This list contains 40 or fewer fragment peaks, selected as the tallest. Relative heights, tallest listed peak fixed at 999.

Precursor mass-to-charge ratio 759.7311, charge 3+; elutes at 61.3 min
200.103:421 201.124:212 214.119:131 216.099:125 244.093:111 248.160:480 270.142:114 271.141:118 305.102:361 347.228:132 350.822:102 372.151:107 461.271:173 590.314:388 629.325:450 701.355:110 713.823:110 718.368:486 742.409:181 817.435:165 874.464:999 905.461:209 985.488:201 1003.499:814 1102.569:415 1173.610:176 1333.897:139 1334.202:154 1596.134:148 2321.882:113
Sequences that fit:
1) LSSQAAALYAQAVEGVQENVTK - confident
Chemical formula: C98H161N27O35; Matched intensity: 82%; Bond coverage: 13 of 21; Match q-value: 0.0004; Protein: BRO domain-containing protein 1 (SMACR_01835, A0A8S9A5V3); Protein positions: 203-224; Precursor neutral mass: 2276.171 Da
Fragment ions:
* 200.103 = int. QA
* 201.124 = b2
* 214.119 = int. NV
* 216.099 = int. SQ
* 244.093 = int. EN
* 248.160 = y2
* 270.142 = b3-H2O
* 271.141 = int. QAA
* 347.228 = y3
* 372.151 = int. QEN
* 461.271 = y4
* 590.314 = y5
* 629.325 = b7
* 718.368 = y6
* 742.409 = b8
* 817.435 = y7
* 874.464 = y8
* 985.488 = y9-H2O
* 1003.499 = y9
* 1102.569 = y10
* 1173.610 = y11

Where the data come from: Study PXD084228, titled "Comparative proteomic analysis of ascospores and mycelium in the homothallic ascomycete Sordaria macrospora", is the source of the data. The material is from Sordaria macrospora. Mycelium (liquid SWG, 4 days) or ascospores (solid SWG, 9-12 days) ground in liquid nitrogen, lysed; 12% SDS-PAGE lanes cut into 6 slices, in-gel digestion, C18 STAGE tips; nanoLC C18 on Q Exactive HF, data-dependent top-10 HCD. Sample conditions: genotype: wild type; medium: SWG medium. Peptides were generated by digestion with trypsin. Precursors were fragmented using HCD; instrument: Q Exactive HF.